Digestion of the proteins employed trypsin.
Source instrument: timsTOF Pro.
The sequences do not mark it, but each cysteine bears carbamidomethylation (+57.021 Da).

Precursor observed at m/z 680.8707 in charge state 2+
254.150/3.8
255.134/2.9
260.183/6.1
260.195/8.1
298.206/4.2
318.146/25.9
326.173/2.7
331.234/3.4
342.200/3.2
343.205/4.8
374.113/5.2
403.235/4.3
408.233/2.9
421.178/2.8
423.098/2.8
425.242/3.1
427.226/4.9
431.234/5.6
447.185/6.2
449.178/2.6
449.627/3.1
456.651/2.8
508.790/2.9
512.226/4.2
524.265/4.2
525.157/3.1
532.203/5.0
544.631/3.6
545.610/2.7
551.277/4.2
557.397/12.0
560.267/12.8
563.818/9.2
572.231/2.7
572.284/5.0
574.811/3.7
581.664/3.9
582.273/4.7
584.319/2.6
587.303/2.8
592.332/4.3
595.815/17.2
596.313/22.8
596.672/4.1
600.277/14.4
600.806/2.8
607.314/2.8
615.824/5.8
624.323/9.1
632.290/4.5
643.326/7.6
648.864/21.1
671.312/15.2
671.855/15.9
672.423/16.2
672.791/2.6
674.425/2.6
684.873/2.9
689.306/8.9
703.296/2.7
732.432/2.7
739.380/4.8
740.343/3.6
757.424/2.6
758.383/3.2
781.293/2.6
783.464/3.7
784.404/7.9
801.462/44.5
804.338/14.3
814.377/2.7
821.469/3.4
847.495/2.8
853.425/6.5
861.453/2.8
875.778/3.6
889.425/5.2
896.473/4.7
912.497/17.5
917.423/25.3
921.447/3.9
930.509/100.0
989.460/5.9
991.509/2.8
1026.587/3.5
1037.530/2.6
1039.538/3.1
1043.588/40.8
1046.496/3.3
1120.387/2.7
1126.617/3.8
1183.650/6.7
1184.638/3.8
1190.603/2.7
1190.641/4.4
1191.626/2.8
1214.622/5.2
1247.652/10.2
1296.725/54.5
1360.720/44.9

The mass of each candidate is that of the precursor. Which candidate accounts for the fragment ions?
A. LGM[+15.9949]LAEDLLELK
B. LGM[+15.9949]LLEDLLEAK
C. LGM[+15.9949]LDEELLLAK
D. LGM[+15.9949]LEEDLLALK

Choice D, LGM[+15.9949]LEEDLLALK.

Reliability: 99%
Assignments: b3-64 at 254.150, y2 at 260.195, b3 at 318.146, y3 at 331.234, int DLL at 342.200, int EED at 374.113, a4 at 403.235, b4 at 431.234, int GM[+15.9949]LE at 447.185, y5 at 557.397, b5 at 560.267, y10-64^2+ at 563.818, y10-17^2+ at 587.303, y10^2+ at 595.815, y10^2+ M+1 at 596.313, y11^2+ at 624.323, b6-18 at 671.312, precursor-18^2+ at 671.855, y6 at 672.423, b6 at 689.306, b7-64 at 740.343, y7-18 at 783.464, y7 at 801.462, b7 at 804.338, b8-64 at 853.425, a8 at 889.425, y8-18 at 912.497, b8 at 917.423, y8 at 930.509, y9 at 1043.588, y11-64 at 1183.650, y10 at 1190.641, b11 at 1214.622, y11 at 1247.652, precursor at 1360.720